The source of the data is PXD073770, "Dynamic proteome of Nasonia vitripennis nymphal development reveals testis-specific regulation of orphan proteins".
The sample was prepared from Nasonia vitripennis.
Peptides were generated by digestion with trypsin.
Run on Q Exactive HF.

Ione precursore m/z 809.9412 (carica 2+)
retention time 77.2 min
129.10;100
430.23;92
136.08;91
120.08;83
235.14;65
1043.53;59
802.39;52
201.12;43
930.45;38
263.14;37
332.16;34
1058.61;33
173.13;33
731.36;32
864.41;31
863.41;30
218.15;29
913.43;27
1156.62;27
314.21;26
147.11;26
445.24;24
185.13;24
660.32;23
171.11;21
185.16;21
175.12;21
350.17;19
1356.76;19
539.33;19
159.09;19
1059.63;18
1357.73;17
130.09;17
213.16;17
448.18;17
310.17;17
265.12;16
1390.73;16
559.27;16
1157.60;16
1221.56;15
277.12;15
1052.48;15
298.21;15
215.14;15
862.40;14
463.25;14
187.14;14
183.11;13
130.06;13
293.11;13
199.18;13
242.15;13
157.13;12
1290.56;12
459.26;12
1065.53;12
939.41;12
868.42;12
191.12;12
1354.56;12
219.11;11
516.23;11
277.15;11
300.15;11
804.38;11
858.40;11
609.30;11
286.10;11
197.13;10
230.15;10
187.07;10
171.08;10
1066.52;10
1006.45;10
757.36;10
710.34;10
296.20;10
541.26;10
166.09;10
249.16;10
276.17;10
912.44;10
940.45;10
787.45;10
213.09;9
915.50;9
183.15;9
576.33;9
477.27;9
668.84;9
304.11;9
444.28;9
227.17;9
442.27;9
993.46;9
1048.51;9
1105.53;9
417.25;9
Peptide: YVSLLLQAATEPDAK
Estimated confidence: 0.99
Modifications: none
Molecular formula: C73H119N17O24
Precursor mass error: +4.0 ppm
Bonds covered: 12 of 14
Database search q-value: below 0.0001
Protein match: Apolipophorins (100120378, A0A7M7G5E8)
Residues: 1026-1040
Species: Nasonia vitripennis
Explained peaks: 129.10 (y1-H2O); 130.09 (y1-NH3); 136.08 (Y immonium); 147.11 (y1); 187.07 (internal DA); 199.18 (internal LL-CO); 201.12 (y2-NH3); 213.09 (internal PD); 218.15 (y2); 227.17 (internal LL); 235.14 (a2); 242.15 (internal LQ); 263.14 (b2); 296.20 (internal SLL-H2O); 314.21 (internal SLL); 332.16 (b3-H2O); 350.17 (b3); 430.23 (y4); 445.24 (b4-H2O); 463.25 (b4); 541.26 (y5-H2O); 559.27 (y5); 576.33 (b5); 660.32 (y6); 731.36 (y7); 802.39 (y8); 912.44 (y9-H2O); 913.43 (y9-NH3); 930.45 (y9); 1043.53 (y10); 1156.62 (y11)
Looks chimeric with: LGETDYASATKWEF (2+), giving 166.09 (y1); 171.11 (b2); 300.15 (b3); 609.30 (y4); 710.34 (y5); 868.42 (y7)